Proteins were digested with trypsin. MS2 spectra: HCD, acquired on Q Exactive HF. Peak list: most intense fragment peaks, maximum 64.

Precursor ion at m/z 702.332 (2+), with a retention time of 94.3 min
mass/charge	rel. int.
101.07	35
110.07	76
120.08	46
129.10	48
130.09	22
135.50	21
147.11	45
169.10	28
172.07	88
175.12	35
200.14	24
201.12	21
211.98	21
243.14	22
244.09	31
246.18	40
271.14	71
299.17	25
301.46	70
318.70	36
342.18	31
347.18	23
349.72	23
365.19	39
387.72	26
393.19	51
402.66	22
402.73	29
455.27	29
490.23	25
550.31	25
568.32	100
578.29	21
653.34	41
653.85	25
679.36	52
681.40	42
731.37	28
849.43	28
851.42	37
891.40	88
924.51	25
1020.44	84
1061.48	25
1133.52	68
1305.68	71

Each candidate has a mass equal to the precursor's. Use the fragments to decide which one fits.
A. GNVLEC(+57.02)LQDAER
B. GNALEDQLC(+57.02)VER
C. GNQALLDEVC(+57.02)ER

A, sequence GNVLEC(+57.02)LQDAER. Count the b and y ions that match: 8 for A, 2 for B and 2 for C.

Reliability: very strong, 99%
Fragment assignments:
101.07: immonium Q
172.07: b2
175.12: y1
243.14: a3
271.14: b3
490.23: y4
731.37: y6
891.40: y7
1020.44: y8
1133.52: y9